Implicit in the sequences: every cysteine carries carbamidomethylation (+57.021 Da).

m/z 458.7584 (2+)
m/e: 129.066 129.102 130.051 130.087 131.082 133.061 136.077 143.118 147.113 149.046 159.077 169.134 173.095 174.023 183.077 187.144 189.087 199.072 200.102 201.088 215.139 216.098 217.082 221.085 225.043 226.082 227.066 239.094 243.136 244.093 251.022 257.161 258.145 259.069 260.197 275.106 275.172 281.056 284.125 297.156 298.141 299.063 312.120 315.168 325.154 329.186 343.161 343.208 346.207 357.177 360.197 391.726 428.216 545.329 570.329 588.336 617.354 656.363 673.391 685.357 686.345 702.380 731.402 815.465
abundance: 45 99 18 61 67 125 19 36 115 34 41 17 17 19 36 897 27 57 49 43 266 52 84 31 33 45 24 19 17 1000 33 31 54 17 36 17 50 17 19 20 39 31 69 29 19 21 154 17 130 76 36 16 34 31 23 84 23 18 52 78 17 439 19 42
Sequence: TLNEIAQK (0.99)
PTMs: none
Bonds covered: 6 of 7
From protein: D-xylose reductase [NAD(P)H] (AO090003001045, Q2UJW6)
Protein's organism: Aspergillus oryzae
Stretches of unproven order: E4-I5
Assigned peaks: 129.10 y_1-H2O, 130.09 y_1-NH3, 147.11 y_1, 187.14 a_2, 200.10 internal-AQ, 215.14 b_2, 216.10 internal-NE-CO, 226.08 internal-NE-H2O, 243.14 internal-EI, 244.09 internal-NE, 257.16 y_2-H2O, 258.15 y_2-NH3, 275.17 y_2, 329.19 b_3, 346.21 y_3, 357.18 internal-LNE, 428.22 internal-NEIA, 570.33 y_5-H2O, 588.34 y_5, 685.36 y_6-NH3, 702.38 y_6, 815.47 y_7

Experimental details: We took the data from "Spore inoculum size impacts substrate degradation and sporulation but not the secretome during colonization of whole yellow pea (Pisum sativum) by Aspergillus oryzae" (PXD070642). Species in the dataset: Lathyrus oleraceus and Aspergillus oryzae RIB40. Experimental condition: material: aqueous extract of colonized pea; time: 7 days; medium: whole yellow pea (solid-state fermentation). The proteins had been digested by trypsin. Spectra from Orbitrap Exploris 480.